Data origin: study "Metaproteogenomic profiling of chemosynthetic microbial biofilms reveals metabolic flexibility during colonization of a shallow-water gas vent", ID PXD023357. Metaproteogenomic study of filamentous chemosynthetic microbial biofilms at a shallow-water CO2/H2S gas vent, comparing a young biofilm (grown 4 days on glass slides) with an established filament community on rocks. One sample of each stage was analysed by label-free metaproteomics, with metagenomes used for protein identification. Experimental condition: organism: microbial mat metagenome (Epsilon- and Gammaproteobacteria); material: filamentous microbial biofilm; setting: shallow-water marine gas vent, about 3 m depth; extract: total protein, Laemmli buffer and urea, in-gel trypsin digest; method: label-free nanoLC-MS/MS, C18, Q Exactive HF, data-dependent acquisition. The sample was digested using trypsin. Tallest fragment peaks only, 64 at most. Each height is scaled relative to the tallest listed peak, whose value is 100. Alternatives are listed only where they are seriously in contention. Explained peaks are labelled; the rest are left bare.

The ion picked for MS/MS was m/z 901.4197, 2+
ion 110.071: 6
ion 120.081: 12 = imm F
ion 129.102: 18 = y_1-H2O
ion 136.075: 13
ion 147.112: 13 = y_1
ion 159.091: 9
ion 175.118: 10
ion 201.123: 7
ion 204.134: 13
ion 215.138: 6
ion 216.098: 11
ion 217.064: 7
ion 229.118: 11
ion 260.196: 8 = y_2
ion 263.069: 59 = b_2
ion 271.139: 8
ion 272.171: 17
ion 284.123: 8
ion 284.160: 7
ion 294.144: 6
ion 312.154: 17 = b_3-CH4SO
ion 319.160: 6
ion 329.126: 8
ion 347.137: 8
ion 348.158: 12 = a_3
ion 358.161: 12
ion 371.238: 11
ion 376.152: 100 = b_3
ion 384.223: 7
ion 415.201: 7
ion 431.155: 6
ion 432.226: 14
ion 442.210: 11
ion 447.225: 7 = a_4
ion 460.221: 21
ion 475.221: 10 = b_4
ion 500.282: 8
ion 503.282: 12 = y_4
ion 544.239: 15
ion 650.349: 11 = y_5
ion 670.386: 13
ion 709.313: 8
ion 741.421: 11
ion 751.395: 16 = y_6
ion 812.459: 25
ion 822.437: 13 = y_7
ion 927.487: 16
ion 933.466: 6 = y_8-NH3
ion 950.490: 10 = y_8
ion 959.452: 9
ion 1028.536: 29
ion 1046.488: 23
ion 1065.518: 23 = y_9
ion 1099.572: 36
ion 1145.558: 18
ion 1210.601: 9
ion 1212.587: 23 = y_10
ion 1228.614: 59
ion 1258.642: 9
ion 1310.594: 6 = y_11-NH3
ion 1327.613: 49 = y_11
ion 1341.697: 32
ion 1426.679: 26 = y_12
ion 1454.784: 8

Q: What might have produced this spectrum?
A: M[Oxidation]DLVDFDQATFNEIK
Confidence: 99%

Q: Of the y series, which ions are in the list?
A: y1, y2, y4, y5, y6, y7, y8, y9, y10, y11 and y12.